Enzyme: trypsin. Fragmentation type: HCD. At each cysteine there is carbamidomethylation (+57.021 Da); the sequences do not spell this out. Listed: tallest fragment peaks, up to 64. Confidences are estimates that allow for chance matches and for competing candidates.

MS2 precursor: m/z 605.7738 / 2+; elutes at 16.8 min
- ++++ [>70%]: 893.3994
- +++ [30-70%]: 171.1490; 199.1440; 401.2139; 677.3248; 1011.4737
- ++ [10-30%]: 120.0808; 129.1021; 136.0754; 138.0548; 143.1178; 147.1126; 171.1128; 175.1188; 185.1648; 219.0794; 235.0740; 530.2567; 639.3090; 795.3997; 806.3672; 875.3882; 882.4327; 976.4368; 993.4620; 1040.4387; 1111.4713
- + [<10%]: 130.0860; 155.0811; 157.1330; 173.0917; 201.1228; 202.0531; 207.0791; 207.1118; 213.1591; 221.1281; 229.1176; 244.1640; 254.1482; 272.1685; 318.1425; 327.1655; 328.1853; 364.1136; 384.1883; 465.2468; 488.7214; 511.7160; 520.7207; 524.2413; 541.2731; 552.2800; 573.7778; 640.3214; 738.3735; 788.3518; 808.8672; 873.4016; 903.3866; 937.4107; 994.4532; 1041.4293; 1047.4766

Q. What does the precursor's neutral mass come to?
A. 1209.533 Da, calculated as (m/z − 1.00728) × 2.

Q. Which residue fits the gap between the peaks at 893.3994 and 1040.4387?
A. Spacing 147.0393 -> methionine (M) with oxidation, residue mass 147.0354.

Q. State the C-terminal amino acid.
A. Arginine, written R.

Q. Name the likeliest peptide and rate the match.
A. VAM(+15.99)SEFEPER, 99%

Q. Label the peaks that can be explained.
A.
ion	m/z
F immonium	120.0808
a2	143.1178
b2	171.1128
y1	175.1188
int. M(+15.99)S-CO	207.0791
int. AM(+15.99)	219.0794
int. M(+15.99)S	235.0740
b3-CH4SO	254.1482
y3-NH3	384.1883
y3	401.2139
y8-CH4SO^2	488.7214
y8-H2O^2	511.7160
y8^2	520.7207
y4	530.2567
prec-CH4SO^2	573.7778
y5	677.3248
y6-H2O	788.3518
y6	806.3672
y7-H2O	875.3882
y7	893.3994
y8-CH4SO	976.4368
y8	1040.4387
y9-CH4SO	1047.4766
y9	1111.4713

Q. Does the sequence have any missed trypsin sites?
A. No.

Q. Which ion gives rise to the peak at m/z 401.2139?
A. m/z 401.2139 represents y3, namely the last 3 residues (PER), charge 1+.

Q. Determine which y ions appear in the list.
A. y1, y3, y4, y5, y6, y7, y8 and y9.

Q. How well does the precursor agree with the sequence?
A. With a calculated m/z of 605.7741, the error comes to -0.4 ppm.